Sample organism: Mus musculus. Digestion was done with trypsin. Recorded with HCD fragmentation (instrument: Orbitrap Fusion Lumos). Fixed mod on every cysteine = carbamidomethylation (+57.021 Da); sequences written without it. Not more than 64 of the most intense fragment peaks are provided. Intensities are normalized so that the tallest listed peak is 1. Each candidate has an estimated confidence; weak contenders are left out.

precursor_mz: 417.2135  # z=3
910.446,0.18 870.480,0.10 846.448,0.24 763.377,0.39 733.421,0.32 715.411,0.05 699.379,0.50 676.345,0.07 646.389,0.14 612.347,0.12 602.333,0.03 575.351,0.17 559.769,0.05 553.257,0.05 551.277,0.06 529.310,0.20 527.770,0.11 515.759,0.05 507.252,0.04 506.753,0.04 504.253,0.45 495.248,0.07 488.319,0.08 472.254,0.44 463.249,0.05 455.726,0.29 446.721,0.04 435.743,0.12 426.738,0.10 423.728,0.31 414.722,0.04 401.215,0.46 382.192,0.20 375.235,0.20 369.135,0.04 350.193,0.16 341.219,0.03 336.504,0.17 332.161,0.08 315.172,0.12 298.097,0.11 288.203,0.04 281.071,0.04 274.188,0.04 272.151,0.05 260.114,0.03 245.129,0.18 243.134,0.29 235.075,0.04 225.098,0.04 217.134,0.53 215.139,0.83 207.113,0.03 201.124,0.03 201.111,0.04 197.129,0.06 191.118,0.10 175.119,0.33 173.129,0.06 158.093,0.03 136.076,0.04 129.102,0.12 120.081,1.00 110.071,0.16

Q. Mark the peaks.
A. 175.119 = y1; 401.215 = y3; 201.111 = y3^2; 529.310 = y4; 676.345 = y5; 763.377 = y6; 382.192 = y6^2; 910.446 = y7; 455.726 = y7^2; 504.253 = y8^2; 336.504 = y8^3; 243.134 = b2; 158.093 = y1-17; 612.347 = y5-64; 699.379 = y6-64; 350.193 = y6-64^2; 846.448 = y7-64; 423.728 = y7-64^2; 446.721 = y7-18^2; 472.254 = y8-64^2; 495.248 = y8-18^2; 559.769 = y9-18^2; 215.139 = a2; 217.134 = int. PF-28; 235.075 = int. SM[Oxidation]; 245.129 = int. PF; 332.161 = int. PFS; 120.081 = imm(F)

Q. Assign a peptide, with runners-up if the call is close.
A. LEPFSM[Oxidation]KPER
Assignment confidence: 99%
Could also be: none